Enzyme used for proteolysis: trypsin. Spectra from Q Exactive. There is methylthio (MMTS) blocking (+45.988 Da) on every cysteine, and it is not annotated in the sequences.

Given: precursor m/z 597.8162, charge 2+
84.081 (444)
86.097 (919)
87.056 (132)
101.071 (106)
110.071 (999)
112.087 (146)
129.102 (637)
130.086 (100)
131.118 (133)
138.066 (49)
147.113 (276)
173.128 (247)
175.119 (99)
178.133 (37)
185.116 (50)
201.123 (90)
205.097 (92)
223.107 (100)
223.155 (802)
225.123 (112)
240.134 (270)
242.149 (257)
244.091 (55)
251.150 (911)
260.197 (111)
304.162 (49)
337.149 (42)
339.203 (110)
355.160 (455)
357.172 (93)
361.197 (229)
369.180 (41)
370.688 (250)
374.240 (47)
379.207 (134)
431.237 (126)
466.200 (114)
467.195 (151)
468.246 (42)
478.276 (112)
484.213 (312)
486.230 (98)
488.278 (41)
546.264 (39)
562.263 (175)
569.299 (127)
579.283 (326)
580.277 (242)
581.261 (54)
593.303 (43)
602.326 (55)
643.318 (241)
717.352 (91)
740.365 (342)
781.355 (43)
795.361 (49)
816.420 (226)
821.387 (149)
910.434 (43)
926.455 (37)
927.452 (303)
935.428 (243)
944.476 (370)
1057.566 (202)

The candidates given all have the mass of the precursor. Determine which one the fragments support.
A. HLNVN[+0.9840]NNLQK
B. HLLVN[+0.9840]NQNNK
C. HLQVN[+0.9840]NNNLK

C, sequence HLQVN[+0.9840]NNNLK.

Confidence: 98%
Peak assignments: 147.113 (y1), 260.197 (y2), 374.240 (y3), 488.278 (y4), 602.326 (y5), 717.352 (y6), 816.420 (y7), 944.476 (y8), 1057.566 (y9), 251.150 (b2), 379.207 (b3), 478.276 (b4), 593.303 (b5), 821.387 (b7), 935.428 (b8), 129.102 (y1-H2O), 130.086 (y1-NH3), 927.452 (y8-NH3), 361.197 (b3-H2O), 223.155 (a2), 242.149 (int. LQ), 84.081 (imm. K-NH3), 86.097 (imm. L/I), 87.056 (imm. N), 101.071 (imm. Q), 110.071 (imm. H)